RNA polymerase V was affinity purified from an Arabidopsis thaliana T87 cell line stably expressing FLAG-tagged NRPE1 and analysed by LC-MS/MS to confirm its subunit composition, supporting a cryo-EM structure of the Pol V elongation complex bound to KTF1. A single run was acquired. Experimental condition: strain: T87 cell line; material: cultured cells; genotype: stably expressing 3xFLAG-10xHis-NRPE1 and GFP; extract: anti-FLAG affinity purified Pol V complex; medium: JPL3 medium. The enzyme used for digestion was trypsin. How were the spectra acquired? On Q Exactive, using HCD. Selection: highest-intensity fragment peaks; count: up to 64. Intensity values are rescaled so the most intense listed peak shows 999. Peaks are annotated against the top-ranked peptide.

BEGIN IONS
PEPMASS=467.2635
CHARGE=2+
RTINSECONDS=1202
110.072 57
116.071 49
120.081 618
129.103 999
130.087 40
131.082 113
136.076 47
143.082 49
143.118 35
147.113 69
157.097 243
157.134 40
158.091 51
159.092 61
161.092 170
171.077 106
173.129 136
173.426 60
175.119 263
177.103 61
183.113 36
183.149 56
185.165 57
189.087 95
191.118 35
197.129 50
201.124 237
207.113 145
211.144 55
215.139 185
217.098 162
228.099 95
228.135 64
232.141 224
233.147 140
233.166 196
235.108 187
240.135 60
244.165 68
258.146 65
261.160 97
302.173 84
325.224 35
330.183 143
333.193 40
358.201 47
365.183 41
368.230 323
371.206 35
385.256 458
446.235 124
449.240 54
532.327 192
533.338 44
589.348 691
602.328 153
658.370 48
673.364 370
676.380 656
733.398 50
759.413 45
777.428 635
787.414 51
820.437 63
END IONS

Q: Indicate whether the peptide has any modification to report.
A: No modifications to list.

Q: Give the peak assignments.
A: 175.119 (y1+); 385.256 (y3+); 532.327 (y4+); 589.348 (y5+); 676.380 (y6+); 777.428 (y7+); 157.097 (b2+); 258.146 (b3+); 759.413 (b8+); 158.091 (y1-NH3+); 368.230 (y3-NH3+); 658.370 (y6-H2O+); 330.183 (y6-NH3++); 240.135 (b3-H2O+); 129.103 (a2+); 161.092 (int TS-CO); 171.077 (int TS-H2O); 173.129 (int VT-CO); 183.113 (int VT-H2O); 183.149 (int PL-CO); 189.087 (int TS); 201.124 (int VT); 211.144 (int PL); 120.081 (immonium F)

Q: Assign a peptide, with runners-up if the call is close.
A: GVTSGFPLR [0.99]

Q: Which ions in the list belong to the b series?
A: b2, b3 and b8.